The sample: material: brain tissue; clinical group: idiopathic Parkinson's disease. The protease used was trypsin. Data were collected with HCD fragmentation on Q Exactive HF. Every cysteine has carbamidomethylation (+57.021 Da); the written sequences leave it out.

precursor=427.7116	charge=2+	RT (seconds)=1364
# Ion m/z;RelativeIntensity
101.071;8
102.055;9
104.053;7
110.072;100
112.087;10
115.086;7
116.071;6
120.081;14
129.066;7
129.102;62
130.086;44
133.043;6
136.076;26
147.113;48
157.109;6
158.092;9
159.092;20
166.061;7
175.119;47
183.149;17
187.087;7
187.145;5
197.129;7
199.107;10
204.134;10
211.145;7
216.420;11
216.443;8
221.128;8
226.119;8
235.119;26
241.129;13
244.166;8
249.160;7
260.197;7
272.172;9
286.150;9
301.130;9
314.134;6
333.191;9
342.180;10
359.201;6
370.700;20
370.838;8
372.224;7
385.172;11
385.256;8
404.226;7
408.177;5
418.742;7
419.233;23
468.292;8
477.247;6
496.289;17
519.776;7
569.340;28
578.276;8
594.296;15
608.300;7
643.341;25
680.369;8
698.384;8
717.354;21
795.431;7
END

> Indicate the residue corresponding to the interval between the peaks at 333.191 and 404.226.
Delta = 71.035; match: alanine (A) (residue mass 71.037).

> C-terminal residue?
K, lysine.

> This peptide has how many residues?
7 residues in total.

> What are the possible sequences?
#1 HPTDAWK 95%

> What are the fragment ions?
110.072 immonium H
129.102 y1-H2O
130.086 y1-NH3
147.113 y1
159.092 immonium W
235.119 b2
314.134 internal PTD
333.191 y2
385.172 internal PTDA
404.226 y3
717.354 y6

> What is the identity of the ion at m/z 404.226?
mz=404.226; ion=y3; description=the last 3 residues (AWK), charge 1+